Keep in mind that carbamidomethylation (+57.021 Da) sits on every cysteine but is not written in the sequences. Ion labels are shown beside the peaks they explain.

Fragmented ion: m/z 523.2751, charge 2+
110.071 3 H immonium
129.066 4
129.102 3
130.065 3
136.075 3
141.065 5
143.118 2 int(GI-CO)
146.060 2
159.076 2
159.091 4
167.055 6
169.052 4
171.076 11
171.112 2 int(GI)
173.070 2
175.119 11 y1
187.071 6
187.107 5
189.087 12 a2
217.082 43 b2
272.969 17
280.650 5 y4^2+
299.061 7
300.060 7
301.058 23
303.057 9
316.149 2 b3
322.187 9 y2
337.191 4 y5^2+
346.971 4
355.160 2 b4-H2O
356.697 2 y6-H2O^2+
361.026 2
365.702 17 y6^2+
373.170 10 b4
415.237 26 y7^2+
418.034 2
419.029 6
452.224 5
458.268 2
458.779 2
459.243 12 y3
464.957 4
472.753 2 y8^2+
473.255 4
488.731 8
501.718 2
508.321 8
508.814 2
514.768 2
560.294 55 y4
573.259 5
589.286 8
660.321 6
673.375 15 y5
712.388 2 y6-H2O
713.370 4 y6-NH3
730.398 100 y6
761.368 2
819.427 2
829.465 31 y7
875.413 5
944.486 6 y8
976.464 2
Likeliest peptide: TDVGITHFR, 99%
Modifications: none
Chemical formula: C46H72N14O14
Error: +0.4 ppm
Explained intensity: 65%
From protein: Pre-mRNA-processing-splicing factor 8 (PRPF8, Q6P2Q9)
Protein positions: 1346-1354
Measured neutral mass: 1044.536 Da
Order not fixed by the main ion series: none

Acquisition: Sample source (organism): Homo sapiens. Dissociation method: HCD.